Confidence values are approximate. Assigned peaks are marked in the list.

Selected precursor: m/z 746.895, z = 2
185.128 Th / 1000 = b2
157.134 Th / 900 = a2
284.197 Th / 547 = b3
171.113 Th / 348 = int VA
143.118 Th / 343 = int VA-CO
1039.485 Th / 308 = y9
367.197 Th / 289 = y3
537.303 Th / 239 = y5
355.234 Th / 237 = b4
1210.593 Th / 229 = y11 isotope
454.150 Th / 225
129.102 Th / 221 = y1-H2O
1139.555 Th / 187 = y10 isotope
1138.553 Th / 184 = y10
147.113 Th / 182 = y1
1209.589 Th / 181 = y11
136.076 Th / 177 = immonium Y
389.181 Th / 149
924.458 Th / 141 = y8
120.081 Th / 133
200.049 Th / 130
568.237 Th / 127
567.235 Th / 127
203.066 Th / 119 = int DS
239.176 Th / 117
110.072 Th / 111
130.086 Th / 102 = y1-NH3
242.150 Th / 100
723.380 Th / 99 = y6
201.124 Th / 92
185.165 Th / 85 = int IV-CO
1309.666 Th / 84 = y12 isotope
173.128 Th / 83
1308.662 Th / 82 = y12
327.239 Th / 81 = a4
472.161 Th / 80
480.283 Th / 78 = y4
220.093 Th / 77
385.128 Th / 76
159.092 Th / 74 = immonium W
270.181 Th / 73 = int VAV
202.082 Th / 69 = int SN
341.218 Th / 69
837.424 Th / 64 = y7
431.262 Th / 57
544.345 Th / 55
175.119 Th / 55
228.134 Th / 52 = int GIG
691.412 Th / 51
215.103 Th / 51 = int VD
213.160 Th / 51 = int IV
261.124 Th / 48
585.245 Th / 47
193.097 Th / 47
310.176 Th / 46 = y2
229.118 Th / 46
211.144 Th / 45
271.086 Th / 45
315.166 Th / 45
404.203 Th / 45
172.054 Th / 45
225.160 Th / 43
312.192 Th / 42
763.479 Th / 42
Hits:
  AIVAVDSNWGIGYK: high
PTMs: none | Formula: C69H105N17O20 | Theoretical neutral mass: 1491.7722 Da | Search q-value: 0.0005 | Protein: dihydrofolate reductase (Cthe_1226, A3DES9) | Position in protein: 3-16 | Protein's organism: Acetivibrio thermocellus | Neutral mass: 1491.775 Da

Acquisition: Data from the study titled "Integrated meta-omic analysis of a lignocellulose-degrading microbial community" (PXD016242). Recorded for this sample: organism: SEM1b microbial consortium (Ruminiclostridium thermocellum, Coprothermobacter proteolyticus, Methanothermobacter thermautotrophicus and others); material: cells from culture; medium: spruce cellulose medium; time: 13 h. Proteolysis: trypsin. The peptide ions were fragmented by HCD; the mass spectrometer was Q Exactive.